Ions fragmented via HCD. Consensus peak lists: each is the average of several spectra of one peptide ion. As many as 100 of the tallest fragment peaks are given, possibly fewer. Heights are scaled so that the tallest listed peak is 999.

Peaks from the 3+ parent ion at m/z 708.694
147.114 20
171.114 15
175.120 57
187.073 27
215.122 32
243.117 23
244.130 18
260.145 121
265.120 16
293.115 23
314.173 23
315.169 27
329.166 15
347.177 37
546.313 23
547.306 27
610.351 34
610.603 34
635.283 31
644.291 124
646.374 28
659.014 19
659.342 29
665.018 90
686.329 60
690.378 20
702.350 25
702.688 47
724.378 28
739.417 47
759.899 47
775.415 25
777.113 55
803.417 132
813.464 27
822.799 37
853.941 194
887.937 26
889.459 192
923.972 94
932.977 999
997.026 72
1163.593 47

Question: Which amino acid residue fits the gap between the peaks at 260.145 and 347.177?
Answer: Peak-to-peak difference 87.032; matches serine (S), residue mass 87.032.

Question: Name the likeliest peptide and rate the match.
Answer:
- MKSATSAQRPYQEVGAMIR: 99%

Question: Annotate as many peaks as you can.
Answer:
mz,ion
932.977,y17++
853.941,y15++
889.459,y16++
803.417,y14++
260.145,b2
923.972,y17-H2O++
665.018,y18+++
997.026,y18++
175.120,y1
702.688,prec-H2O+++
759.899,y13++
1163.593,y10
347.177,b3
646.374,y6
724.378,y12++
547.306,y5
775.415,y7
243.117,b2-NH3
329.166,b3-H2O